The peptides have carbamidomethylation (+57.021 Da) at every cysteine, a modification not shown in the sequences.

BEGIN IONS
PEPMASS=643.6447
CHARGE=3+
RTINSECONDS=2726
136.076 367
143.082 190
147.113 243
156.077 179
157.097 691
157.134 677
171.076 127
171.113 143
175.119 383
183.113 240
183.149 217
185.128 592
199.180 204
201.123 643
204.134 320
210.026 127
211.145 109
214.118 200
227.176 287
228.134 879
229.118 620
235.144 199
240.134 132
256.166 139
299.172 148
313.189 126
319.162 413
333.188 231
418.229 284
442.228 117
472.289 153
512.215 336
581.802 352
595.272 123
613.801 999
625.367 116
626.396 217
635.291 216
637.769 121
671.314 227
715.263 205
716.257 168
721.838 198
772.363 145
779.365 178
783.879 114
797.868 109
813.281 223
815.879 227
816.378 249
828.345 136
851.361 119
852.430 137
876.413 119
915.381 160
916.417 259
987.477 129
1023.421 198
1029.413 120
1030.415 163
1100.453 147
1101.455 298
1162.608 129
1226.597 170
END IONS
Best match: GVAASTTDPAAAHAM[Oxidation]LDSAR [0.99]
Modifications: oxidation on M15 | Cleavages seen: 10 of 19 | Protein match: Talin-2 (TLN2, Q9Y4G6) | Species: Homo sapiens | Measured neutral mass: 1927.912 Da | Order not shown by the fragments: G1-V2, P9-A11, A12-D17, S18-A19
Marked peaks: 175.119 y1; 333.188 y3; 987.477 y9; 1226.597 y12; 613.801 y12++; 671.314 y13++; 721.838 y14++; 772.363 y15++; 815.879 y16++; 157.097 b2; 228.134 b3; 299.172 b4; 852.430 y8-CH4SO; 581.802 y12-CH4SO++; 783.879 y16-CH4SO++; 214.118 internal AAA; 240.134 internal PAA; 816.378 y16++ isotope

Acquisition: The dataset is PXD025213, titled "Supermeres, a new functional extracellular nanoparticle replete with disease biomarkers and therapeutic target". Source organism: Homo sapiens. The proteins had been digested by trypsin. MS/MS on Q Exactive Plus, fragmentation by HCD.